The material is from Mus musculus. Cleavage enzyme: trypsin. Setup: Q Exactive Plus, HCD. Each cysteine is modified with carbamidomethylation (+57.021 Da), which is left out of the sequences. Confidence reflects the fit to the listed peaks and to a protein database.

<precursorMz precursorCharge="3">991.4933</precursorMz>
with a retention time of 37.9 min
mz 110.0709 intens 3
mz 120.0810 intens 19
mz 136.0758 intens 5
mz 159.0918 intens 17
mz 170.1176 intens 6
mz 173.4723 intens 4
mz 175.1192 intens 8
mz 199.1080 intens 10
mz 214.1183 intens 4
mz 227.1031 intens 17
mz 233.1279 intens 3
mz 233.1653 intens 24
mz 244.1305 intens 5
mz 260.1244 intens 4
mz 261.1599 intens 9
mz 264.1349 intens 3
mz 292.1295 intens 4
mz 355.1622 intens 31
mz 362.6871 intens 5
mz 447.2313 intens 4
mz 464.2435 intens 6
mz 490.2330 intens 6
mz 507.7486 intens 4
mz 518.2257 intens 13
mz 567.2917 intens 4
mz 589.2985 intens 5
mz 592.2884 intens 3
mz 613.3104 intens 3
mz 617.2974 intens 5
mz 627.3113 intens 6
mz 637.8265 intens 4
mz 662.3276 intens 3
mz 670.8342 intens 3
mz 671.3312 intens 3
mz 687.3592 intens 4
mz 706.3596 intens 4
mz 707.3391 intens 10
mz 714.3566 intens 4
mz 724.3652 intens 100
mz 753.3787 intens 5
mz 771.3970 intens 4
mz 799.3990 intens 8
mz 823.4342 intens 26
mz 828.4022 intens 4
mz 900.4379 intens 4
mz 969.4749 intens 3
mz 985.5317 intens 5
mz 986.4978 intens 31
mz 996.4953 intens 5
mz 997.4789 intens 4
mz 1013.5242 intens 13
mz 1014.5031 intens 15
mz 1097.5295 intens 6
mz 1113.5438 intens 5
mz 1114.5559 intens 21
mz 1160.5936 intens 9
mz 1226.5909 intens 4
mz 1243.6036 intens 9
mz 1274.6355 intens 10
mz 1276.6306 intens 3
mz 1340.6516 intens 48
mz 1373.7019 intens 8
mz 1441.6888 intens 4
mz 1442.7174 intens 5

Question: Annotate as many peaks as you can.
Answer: y1 +R (175.1192); y4 +STT (464.2435); y5 +Y (627.3113); y6 +P (724.3652); y6(2+) (362.6871); y7 +V (823.4342); y8 +Y (986.4978); y9 +Q (1114.5559); y10 +E (1243.6036); y11 +P (1340.6516); y11(2+) (670.8342); y12 +T (1441.6888); b2 +FI (261.1599); b5 +WTN (662.3276); b6 +H (799.3990); b7 +K(hib) (1013.5242); b8 +F (1160.5936); b9 +N (1274.6355); b9(2+) (637.8265); b10 +V (1373.7019); b10(2+) (687.3592); y6-H2O (706.3596); y6-NH3 (707.3391); y8-NH3 (969.4749); y9-NH3 (1097.5295); y10-NH3 (1226.5909); b7-NH3 (996.4953); b11-H2O (1442.7174); a2 (233.1653); a6 (771.3970); a7 (985.5317); internal-TP (199.1080); internal-NV (214.1183); internal-PE (227.1031); internal-SAT (260.1244); internal-QY-CO (264.1349); internal-QY (292.1295); internal-PEQ (355.1622); internal-PEQY (518.2257); internal-TNHK(hib) (567.2917); internal-NHK(hib)F (613.3104); internal-PEQYV (617.2974); H immonium (110.0709); F immonium (120.0810); Y immonium (136.0758); W immonium (159.0918); y11(2+) iso1 (671.3312)

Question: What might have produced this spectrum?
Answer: FIWTNHK(hib)FNVSATPEQYVPYSTTR
ID confidence: 0.90
Also possible: none

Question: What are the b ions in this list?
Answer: b2, b5, b6, b7, b8, b9 and b10.